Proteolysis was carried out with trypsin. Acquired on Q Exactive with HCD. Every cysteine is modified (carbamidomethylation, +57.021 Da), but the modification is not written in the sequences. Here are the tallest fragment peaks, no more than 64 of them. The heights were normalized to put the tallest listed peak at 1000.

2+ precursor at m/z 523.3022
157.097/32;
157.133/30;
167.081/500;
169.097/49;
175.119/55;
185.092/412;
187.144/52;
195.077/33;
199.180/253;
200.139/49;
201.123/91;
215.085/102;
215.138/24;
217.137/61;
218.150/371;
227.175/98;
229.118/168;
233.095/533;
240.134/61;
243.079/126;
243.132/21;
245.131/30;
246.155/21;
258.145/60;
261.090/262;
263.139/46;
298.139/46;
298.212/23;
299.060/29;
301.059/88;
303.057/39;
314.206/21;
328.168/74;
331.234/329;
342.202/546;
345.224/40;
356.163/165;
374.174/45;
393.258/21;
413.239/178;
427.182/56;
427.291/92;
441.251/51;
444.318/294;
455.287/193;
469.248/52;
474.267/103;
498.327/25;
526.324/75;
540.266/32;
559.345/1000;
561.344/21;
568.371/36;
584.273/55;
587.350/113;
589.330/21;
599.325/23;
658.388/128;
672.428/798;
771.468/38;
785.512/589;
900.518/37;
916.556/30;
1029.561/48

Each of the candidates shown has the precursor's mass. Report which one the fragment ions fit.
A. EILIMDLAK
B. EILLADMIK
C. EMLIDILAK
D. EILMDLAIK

C, which is EMLIDILAK. Ion matches (b and y): 4 for A, 2 for B, 10 for C and 5 for D.

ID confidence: very strong
Ion assignments: int(LI-CO) at 199.180, y2-H2O at 200.139, y2-NH3 at 201.123, int(ML-CO) at 217.137, y2 at 218.150, int(LI) at 227.175, int(ID) at 229.118, a2 at 233.095, b2-H2O at 243.079, int(ML) at 245.131, b2 at 261.090, int(ILA) at 298.212, y3-NH3 at 314.206, y3 at 331.234, int(LID) at 342.202, b3-H2O at 356.163, b3 at 374.174, y7++ at 393.258, int(DILA) at 413.239, y4-NH3 at 427.291, y4 at 444.318, int(LIDI) at 455.287, b4-H2O at 469.248, y5 at 559.345, b5-H2O at 584.273, y6 at 672.428, y7 at 785.512, y8 at 916.556
Probable second peptide in the scan: GVTIPAEELAIEVAR, charge 3, m/z 523.29; its peaks: b2 at 157.097, y1 at 175.119, y2 at 246.155, b3 at 258.145, y3 at 345.224, y4 at 474.267, y5 at 587.350, y6 at 658.388, y7 at 771.468, y8 at 900.518, y9 at 1029.561